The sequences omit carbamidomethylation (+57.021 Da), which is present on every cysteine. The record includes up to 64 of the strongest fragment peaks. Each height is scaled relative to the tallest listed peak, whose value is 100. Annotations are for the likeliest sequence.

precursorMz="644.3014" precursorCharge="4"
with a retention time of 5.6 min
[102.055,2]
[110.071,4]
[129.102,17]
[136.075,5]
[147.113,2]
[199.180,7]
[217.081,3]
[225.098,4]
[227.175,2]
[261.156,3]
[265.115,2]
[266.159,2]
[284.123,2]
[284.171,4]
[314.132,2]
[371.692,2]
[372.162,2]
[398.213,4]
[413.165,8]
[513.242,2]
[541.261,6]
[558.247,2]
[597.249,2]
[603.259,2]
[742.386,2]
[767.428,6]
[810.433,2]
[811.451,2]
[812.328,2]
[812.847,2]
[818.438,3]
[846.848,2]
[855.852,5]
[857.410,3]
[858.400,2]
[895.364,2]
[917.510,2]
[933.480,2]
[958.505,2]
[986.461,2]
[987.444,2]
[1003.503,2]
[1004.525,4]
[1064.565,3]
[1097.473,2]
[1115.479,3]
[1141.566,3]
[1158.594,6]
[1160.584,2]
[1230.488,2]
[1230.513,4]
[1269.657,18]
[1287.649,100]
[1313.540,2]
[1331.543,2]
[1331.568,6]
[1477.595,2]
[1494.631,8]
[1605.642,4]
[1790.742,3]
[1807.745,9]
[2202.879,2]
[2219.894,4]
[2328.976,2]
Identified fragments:
* 129.102 = y1-H2O
* 1807.745 = y15
* 413.165 = internal PGEE
* 1494.631 = y12
* 199.180 = a2
* 767.428 = b7
* 1331.568 = y11
* 136.075 = imm. Y
* 855.852 = y14 2+
* 110.071 = imm. H
* 1605.642 = y13-H2O
* 398.213 = y3
* 1230.513 = y10
* 2219.894 = y19
* 261.156 = y2
* 1115.479 = y9
* 1790.742 = y15-NH3
* 857.410 = y7
* 513.242 = y4
* 603.259 = y15 3+
* 742.386 = y6
* 986.461 = y8
* 102.055 = imm. E
* 284.123 = internal PGE
* 227.175 = b2
* 2202.879 = y19-NH3
* 1097.473 = y9-H2O
* 1477.595 = y12-NH3
* 846.848 = y14-H2O 2+
* 147.113 = y1
* 1313.540 = y11-H2O
* 895.364 = y15-H2O 2+
* 812.328 = y13 2+
* 597.249 = internal PGEEPS
* 558.247 = y9 2+
* 371.692 = y6 2+
* 314.132 = internal EPS
Peptide call: LLKPGEEPSEYTDEEDTKDHNK - firm, 99%
Modified residues: none; Chemical formula: C109H168N28O44; Precursor error: -0.2 ppm; Stretches of unproven order: P4-E7, T17-K18

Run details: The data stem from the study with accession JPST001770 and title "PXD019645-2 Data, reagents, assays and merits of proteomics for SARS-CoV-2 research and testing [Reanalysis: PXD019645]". Proteins were proteolysed with trypsin. The data come from Orbitrap Fusion Lumos.